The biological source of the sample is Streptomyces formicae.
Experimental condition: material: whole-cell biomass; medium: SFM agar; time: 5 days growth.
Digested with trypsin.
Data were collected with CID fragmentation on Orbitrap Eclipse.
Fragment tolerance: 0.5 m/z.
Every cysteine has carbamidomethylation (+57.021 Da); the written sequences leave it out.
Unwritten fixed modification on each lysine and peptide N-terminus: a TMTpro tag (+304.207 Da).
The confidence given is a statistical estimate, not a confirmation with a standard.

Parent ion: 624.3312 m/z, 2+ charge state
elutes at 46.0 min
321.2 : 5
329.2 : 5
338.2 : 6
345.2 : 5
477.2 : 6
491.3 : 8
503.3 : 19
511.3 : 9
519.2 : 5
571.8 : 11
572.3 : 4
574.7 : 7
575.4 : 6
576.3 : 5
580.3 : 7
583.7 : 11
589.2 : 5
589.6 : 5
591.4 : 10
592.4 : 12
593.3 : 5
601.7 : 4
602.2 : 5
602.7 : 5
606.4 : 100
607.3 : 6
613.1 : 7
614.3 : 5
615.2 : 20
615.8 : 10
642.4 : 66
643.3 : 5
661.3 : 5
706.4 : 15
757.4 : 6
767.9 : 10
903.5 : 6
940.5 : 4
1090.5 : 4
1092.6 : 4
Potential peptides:
1. ADDPAEIGR (confidence 0.90)
Modifications: only the fixed ones
Elemental formula: C46[13C]7H87N13[15N]2O19
Monoisotopic mass: 1246.6478 Da
Precursor mass error: +0.0 ppm
Share of listed intensity explained: 50%
Backbone bonds with an ion: 3 of 8
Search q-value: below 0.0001
From protein: Regulatory protein (KY5_7877c, A0A291QN79)
Protein positions: 20-28
Taxon: Streptomyces formicae
Neutral mass: 1246.648 Da
Residues the ladder does not order: A1-D2, P4-E6, I7-R9
Peak labels: {"345.2": "y3", "491.3": "b2", "606.4": "b3", "607.3": "b3 M+1", "615.2": "precursor-H2O++", "642.4": "y6", "643.3": "y6 M+1", "757.4": "y7", "903.5": "b6"}